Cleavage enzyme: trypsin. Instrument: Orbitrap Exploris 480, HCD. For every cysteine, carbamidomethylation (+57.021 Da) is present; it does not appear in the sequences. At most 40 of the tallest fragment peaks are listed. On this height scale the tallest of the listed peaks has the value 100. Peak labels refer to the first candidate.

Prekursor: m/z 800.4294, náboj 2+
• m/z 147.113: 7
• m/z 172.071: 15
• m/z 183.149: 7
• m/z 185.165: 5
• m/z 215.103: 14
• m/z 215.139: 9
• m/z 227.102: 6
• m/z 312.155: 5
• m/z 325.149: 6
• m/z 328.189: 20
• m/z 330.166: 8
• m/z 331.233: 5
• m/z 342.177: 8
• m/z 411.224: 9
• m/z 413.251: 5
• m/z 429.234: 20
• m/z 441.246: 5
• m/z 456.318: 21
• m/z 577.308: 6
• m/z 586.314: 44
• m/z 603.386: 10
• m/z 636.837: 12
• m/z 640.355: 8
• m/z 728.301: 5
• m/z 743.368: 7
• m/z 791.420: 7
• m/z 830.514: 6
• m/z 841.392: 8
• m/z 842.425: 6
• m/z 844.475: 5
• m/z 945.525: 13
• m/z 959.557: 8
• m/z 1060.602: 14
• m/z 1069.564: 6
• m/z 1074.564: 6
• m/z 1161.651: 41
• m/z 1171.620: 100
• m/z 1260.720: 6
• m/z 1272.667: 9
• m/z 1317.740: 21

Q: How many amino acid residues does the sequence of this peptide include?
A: 15 residues long.

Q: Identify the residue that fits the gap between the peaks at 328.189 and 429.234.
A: Observed difference: 101.045. Matching residue: threonine (T). Residue mass: 101.048.

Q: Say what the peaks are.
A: 147.113: y1, 215.103: b2, 215.139: internal-LT, 227.102: internal-PE, 312.155: internal-DLT-H2O, 328.189: b3, 330.166: internal-DLT, 331.233: y3, 411.224: b4-H2O, 429.234: b4, 577.308: y11-H2O^2, 586.314: y11^2, 636.837: y12^2, 791.420: prec-H2O^2, 844.475: y8, 945.525: y9, 1074.564: y10, 1171.620: y11, 1272.667: y12

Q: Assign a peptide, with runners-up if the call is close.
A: VDLTPETDVDAILAK 99%